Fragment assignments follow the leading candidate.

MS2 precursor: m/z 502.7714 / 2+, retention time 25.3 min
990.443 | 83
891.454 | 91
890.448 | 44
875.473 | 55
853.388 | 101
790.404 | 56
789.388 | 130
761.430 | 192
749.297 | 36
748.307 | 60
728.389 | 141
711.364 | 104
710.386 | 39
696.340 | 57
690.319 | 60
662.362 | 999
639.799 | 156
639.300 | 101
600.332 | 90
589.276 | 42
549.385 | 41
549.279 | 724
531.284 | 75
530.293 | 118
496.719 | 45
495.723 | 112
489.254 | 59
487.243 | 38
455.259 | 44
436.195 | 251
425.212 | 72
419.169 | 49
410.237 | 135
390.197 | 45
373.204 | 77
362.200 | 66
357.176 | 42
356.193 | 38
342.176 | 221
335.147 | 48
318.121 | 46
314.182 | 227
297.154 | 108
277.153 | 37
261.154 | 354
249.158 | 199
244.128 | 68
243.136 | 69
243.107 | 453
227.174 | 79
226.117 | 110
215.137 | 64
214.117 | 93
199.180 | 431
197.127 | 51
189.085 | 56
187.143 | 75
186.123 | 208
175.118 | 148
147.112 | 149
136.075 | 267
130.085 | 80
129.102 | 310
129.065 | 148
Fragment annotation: y1-H2O 129.102, imm. Y 136.075, a2 249.158, y1 147.112, y6 728.389, y6-NH3 711.364, y7 891.454, y5 600.332, y1-NH3 130.085, y3 373.204, y4++ 244.128, y6-H2O 710.386, y4 487.243, b2 277.153
Likeliest peptide: LYQLNPEK
Estimated confidence: 90%
Elemental formula: C46H73N11O14 | Theoretical neutral mass: 1003.5338 Da | Matched intensity: 19% | Source protein: Eukaryotic translation initiation factor 3 subunit K (eif-3.K, Q9XUP3) | Species: Caenorhabditis elegans | Order not fixed by the main ion series: P6-E7
Probably mixed in: GANVILTC[+57.0215]R (2+, m/z 502.27): b2 129.065, y1 175.118, b3 243.107, y2 335.147, b4 342.176, y3 436.195, b5 455.259, y4 549.279, y5 662.362, y6 761.430, y7 875.473

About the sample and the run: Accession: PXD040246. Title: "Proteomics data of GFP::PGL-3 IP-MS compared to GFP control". Species of origin: Caenorhabditis elegans. Sample details: material: embryos; treatment: heat stress (26 °C); extract: GFP-Trap immunoprecipitation. Proteolysis: trypsin. The measurements used Orbitrap Exploris 480 as the mass spectrometer and HCD for fragmentation.